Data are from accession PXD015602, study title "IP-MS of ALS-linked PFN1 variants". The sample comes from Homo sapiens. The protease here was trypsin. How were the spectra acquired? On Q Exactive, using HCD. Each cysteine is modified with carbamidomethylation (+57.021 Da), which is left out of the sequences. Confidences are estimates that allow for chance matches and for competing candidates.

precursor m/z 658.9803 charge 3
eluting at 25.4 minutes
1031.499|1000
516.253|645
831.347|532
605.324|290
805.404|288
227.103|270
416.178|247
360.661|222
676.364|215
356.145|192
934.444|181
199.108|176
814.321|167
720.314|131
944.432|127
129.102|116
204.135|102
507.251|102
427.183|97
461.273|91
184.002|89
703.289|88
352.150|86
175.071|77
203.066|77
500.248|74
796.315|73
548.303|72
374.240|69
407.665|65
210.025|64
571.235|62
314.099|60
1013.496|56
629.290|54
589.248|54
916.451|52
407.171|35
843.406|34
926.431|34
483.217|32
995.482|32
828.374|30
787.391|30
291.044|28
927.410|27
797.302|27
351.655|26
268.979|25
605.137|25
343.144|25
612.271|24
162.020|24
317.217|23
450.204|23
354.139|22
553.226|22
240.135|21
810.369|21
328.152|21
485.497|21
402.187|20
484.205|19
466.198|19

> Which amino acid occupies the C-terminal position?
Lysine (K).

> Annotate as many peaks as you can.
- y1-H2O, 129.102
- a2, 175.071
- internal-PE-CO, 199.108
- b2, 203.066
- y2, 204.135
- internal-PE, 227.103
- b3-H2O, 314.099
- y3, 317.217
- b6-H2O(2+), 343.144
- b6(2+), 352.150
- internal-PEE, 356.145
- y4, 374.240
- b7-H2O(2+), 407.171
- b7-NH3(2+), 407.665
- b7(2+), 416.178
- internal-PEEA, 427.183
- y5, 461.273
- internal-PEEAG, 484.205
- internal-KENQ, 500.248
- y11-H2O(2+), 507.251
- y11(2+), 516.253
- y6, 548.303
- b5-H2O, 571.235
- b5, 589.248
- y7, 605.324
- y8, 676.364
- b6, 703.289
- y9-H2O, 787.391
- y9, 805.404
- b7-NH3, 814.321
- b7, 831.347
- b8-NH3, 927.410
- y10, 934.444
- b8, 944.432
- y11-H2O, 1013.496
- y11, 1031.499

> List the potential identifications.
DSEKENQIPEEAGSSGLGK (confidence 99%)